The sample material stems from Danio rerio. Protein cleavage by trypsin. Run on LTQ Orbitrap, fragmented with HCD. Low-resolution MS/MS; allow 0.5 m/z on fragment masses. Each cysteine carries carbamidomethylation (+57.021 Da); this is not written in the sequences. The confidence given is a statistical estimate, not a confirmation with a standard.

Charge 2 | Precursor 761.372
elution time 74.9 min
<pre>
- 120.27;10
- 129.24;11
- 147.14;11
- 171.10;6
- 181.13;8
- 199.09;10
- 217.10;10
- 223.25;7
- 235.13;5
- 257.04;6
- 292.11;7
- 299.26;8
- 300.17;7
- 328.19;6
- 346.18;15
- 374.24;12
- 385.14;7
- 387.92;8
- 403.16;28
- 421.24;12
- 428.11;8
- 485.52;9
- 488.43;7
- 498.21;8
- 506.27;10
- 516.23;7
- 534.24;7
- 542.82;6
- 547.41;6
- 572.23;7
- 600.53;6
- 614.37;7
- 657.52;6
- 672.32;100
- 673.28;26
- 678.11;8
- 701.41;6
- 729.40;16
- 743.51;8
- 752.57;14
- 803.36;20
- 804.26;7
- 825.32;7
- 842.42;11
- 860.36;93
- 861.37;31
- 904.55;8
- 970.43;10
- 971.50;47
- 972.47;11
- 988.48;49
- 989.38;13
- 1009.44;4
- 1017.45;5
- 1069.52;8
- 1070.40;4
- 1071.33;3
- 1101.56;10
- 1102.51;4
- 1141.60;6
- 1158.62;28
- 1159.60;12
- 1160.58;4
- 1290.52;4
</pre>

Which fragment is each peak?
m/z 147.14: y1
m/z 374.24: y4
m/z 672.32: y7
m/z 803.36: y8
m/z 860.36: y9
m/z 988.48: y10
m/z 1101.56: y11
m/z 1158.62: y12
m/z 217.10: b2
m/z 421.24: b4
m/z 534.24: b5
m/z 299.26: y3-H2O
m/z 842.42: y9-H2O
m/z 970.43: y10-H2O
m/z 971.50: y10-NH3
m/z 1141.60: y12-NH3
m/z 199.09: b2-H2O
m/z 346.18: b3-H2O
m/z 403.16: b4-H2O
m/z 516.23: b5-H2O
m/z 701.41: b7-H2O
m/z 506.27: a5
m/z 752.57: precursor-H2O 2+
m/z 120.27: immonium F
m/z 673.28: y7 iso1
m/z 804.26: y8 iso1
m/z 861.37: y9 iso1
m/z 972.47: y10-NH3 iso1
m/z 989.38: y10 iso1
m/z 1102.51: y11 iso1
m/z 1159.60: y12 iso1

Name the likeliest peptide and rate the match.
ESFGLQGMPNSGGLK
Reliability: very strong, 99%

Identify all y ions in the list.
y1, y4, y7, y8, y9, y10, y11 and y12.

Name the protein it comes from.
Fatty-acid amide hydrolase 2-B (faah2b, Q05AM4), residues 129 to 143.